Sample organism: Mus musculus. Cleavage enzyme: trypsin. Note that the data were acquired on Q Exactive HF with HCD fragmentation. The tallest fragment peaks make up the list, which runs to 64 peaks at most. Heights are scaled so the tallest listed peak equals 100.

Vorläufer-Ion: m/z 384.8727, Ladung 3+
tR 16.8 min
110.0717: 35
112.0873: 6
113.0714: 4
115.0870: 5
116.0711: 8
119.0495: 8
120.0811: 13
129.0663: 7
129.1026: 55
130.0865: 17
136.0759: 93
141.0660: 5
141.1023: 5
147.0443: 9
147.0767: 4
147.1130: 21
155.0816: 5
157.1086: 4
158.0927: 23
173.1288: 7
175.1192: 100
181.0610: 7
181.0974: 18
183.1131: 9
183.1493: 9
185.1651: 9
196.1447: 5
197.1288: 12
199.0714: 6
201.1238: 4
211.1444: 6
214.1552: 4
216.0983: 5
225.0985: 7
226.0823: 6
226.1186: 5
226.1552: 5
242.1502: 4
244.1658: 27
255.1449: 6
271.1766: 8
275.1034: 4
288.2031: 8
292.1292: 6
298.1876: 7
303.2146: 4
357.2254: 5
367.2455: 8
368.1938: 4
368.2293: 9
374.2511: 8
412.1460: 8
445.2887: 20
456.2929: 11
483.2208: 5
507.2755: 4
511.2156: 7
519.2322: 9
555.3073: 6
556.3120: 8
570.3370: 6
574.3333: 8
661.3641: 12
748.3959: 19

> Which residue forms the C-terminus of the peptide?
Arginine, i.e. R.

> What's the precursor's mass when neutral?
Neutral mass: 1151.596 Da; formula: (m/z − 1.00728) × 3.

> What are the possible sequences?
YQLSSEAAKR (very strong)

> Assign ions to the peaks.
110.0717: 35 unassigned
112.0873: 6 R-NH3 immonium
113.0714: 4 unassigned
115.0870: 5 unassigned
116.0711: 8 unassigned
119.0495: 8 unassigned
120.0811: 13 unassigned
129.0663: 7 unassigned
129.1026: 55 unassigned
130.0865: 17 unassigned
136.0759: 93 Y immonium
141.0660: 5 unassigned
141.1023: 5 unassigned
147.0443: 9 unassigned
147.0767: 4 unassigned
147.1130: 21 unassigned
155.0816: 5 unassigned
157.1086: 4 y(1)-H2O
158.0927: 23 y(1)-NH3
173.1288: 7 unassigned
175.1192: 100 y(1)
181.0610: 7 unassigned
181.0974: 18 unassigned
183.1131: 9 unassigned
183.1493: 9 unassigned
185.1651: 9 unassigned
196.1447: 5 unassigned
197.1288: 12 unassigned
199.0714: 6 unassigned
201.1238: 4 unassigned
211.1444: 6 unassigned
214.1552: 4 unassigned
216.0983: 5 unassigned
225.0985: 7 unassigned
226.0823: 6 unassigned
226.1186: 5 unassigned
226.1552: 5 unassigned
242.1502: 4 unassigned
244.1658: 27 unassigned
255.1449: 6 unassigned
271.1766: 8 internal AAK
275.1034: 4 b(2)-NH3
288.2031: 8 unassigned
292.1292: 6 b(2)
298.1876: 7 unassigned
303.2146: 4 y(2)
357.2254: 5 y(3)-NH3
367.2455: 8 unassigned
368.1938: 4 unassigned
368.2293: 9 unassigned
374.2511: 8 y(3)
412.1460: 8 unassigned
445.2887: 20 y(4)
456.2929: 11 unassigned
483.2208: 5 unassigned
507.2755: 4 unassigned
511.2156: 7 unassigned
519.2322: 9 unassigned
555.3073: 6 unassigned
556.3120: 8 unassigned
570.3370: 6 unassigned
574.3333: 8 y(5)
661.3641: 12 y(6)
748.3959: 19 y(7)

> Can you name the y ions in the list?
y1, y2, y3, y4, y5, y6 and y7.

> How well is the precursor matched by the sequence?
The deviation from the calculated m/z of 384.8718 is +2.4 ppm.

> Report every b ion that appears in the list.
b2.